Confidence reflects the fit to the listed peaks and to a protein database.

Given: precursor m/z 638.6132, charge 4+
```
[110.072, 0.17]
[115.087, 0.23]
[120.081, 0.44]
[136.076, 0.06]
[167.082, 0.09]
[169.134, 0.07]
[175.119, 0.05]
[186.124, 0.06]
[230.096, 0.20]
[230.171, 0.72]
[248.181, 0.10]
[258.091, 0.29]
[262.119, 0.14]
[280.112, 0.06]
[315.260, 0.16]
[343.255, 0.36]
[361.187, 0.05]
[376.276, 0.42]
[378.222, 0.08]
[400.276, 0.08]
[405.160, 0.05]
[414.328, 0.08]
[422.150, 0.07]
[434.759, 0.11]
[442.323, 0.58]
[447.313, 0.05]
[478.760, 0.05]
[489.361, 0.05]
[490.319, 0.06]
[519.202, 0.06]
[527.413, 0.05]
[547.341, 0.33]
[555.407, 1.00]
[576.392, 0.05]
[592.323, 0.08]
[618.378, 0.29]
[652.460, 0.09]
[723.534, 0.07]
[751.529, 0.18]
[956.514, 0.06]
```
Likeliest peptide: [TMT6plex]-LVLPVPC[Carbamidomethyl]FNVINGGSHAGNK[TMT6plex], high, 99%
PTMs: a TMT 6/10/11-plex tag on the N-terminus, carbamidomethylation on C7 and a TMT 6/10/11-plex tag on K20
Intensity explained: 85%
Bond coverage: 12 of 19
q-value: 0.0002
Protein: phosphopyruvate hydratase (ENO1, R1ELY8)
Residues whose order the peaks leave open: P6-V10, I11-N12, G13-S15
Assignments:
```
[110.072, 0.17] H immonium
[115.087, 0.23] none
[120.081, 0.44] F immonium
[136.076, 0.06] none
[167.082, 0.09] none
[169.134, 0.07] none
[175.119, 0.05] none
[186.124, 0.06] none
[230.096, 0.20] PC[Carbamidomethyl]-CO internal
[230.171, 0.72] whole tag
[248.181, 0.10] none
[258.091, 0.29] PC[Carbamidomethyl] internal
[262.119, 0.14] FN internal
[280.112, 0.06] none
[315.260, 0.16] a1
[343.255, 0.36] b1
[361.187, 0.05] FNV internal
[376.276, 0.42] y1
[378.222, 0.08] y5 2+
[400.276, 0.08] none
[405.160, 0.05] PC[Carbamidomethyl]F internal
[414.328, 0.08] a2
[422.150, 0.07] C[Carbamidomethyl]FN internal
[434.759, 0.11] none
[442.323, 0.58] b2
[447.313, 0.05] none
[478.760, 0.05] y8 2+
[489.361, 0.05] none
[490.319, 0.06] y2
[519.202, 0.06] PC[Carbamidomethyl]FN internal
[527.413, 0.05] a3
[547.341, 0.33] y3
[555.407, 1.00] b3
[576.392, 0.05] none
[592.323, 0.08] y10 2+
[618.378, 0.29] y4
[652.460, 0.09] b4
[723.534, 0.07] a5
[751.529, 0.18] b5
[956.514, 0.06] y8
```

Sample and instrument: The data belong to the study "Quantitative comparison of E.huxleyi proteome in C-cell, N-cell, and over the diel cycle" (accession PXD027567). Origin (species): Emiliania huxleyi. Enzyme used for proteolysis: trypsin. MS/MS on Q Exactive HF, fragmentation by HCD.